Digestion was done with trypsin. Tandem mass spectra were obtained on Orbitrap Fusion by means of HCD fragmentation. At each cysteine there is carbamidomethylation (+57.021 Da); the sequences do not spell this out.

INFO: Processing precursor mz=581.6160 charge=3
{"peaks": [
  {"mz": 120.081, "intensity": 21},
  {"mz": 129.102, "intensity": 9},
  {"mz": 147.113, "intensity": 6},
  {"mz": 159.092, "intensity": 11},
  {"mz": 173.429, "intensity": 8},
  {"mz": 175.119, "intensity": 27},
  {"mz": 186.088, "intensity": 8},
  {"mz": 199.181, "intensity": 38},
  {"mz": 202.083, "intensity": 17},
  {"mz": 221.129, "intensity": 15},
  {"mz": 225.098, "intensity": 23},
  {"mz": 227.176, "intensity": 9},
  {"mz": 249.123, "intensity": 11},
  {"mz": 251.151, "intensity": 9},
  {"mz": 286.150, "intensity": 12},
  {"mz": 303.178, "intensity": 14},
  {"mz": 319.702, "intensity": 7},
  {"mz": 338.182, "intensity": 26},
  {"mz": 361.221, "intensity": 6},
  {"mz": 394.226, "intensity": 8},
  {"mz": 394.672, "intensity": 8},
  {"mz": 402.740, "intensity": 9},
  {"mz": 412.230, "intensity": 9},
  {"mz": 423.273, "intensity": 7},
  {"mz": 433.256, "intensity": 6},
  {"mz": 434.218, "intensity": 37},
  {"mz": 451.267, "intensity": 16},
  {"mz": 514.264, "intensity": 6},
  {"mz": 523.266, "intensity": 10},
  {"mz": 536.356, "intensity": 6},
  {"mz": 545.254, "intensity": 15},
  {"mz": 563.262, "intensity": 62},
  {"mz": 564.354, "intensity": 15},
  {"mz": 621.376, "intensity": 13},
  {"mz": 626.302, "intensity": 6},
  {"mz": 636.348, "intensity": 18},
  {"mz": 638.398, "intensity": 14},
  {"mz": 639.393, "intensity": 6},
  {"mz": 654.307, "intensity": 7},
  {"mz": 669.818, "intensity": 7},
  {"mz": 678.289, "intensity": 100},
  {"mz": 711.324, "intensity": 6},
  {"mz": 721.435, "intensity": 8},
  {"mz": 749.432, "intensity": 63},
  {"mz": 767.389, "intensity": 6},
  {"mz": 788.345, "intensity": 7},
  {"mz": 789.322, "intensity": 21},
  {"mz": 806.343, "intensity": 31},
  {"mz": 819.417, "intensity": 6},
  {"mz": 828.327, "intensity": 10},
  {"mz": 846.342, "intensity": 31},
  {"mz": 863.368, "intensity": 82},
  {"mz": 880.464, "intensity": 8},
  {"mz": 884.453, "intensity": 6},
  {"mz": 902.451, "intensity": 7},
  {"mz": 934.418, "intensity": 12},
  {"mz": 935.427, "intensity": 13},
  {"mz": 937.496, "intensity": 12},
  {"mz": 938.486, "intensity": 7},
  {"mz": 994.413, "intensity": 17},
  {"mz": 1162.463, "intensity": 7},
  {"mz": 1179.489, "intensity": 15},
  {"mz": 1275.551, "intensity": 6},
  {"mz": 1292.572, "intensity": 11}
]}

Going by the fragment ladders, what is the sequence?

For the precursor at m/z 581.6160 in charge state 3+, the neutral mass is 1741.826 Da.

From the C-terminus, the y series, with water plus one proton (19.018) as its origin:
y1 175.119: +156.101 = R
y2 303.178: +128.059 = Q
y3 434.218: +131.040 = M
y4 563.262: +129.044 = E
y5 678.289: +115.027 = D
y6 806.343: +128.054 = Q
y7 863.368: +57.025 = G
y8 994.413: +131.045 = M
y10 1179.489: +185.076 = tentatively A + N, or G + Q, order unknown
y11 1292.572: +113.083 = L/I
Remainder from the last y ion to MH+: 450.26 = residues not identified by this step

With a proton (1.007) as the starting point, the b ladder from the N-terminus reads:
b2 227.176: +226.169 = tentatively L/I + L/I
b4 451.267: +224.091 = tentatively H + S, order unknown
b5 564.354: +113.087 = L/I
b6 621.376: +57.022 = G
b7 749.432: +128.056 = Q
b8 880.464: +131.032 = M
b9 937.496: +57.032 = G

Result: [226.169][224.091]LGQMGQDEMQR, incomplete where a mass is shown. L stands for leucine or isoleucine, which have the same mass.

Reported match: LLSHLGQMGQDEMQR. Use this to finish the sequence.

The gap of 226.169 is LL, calculated 226.168.
The gap of 224.091 is SH, calculated 224.091.
Total: 1741.824 Da calculated, 1741.826 Da from the precursor.

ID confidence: 0.99
Annotation: y1+ 175.119 | internal GQ 186.088 | a2+ 199.181 | internal SH 225.098 | b2+ 227.176 | internal HL 251.151 | y2-NH3+ 286.150 | y2+ 303.178 | internal LSH 338.182 | y6-H2O++ 394.672 | a4+ 423.273 | b4-H2O+ 433.256 | y3+ 434.218 | b4+ 451.267 | a5+ 536.356 | y4-H2O+ 545.254 | y4+ 563.262 | b5+ 564.354 | b6+ 621.376 | y5+ 678.289 | a7+ 721.435 | b7+ 749.432 | y6-NH3+ 789.322 | y6+ 806.343 | y7-NH3+ 846.342 | y7+ 863.368 | b8+ 880.464 | b9+ 937.496 | y8+ 994.413 | y10-NH3+ 1162.463 | y10+ 1179.489 | y11-NH3+ 1275.551 | y11+ 1292.572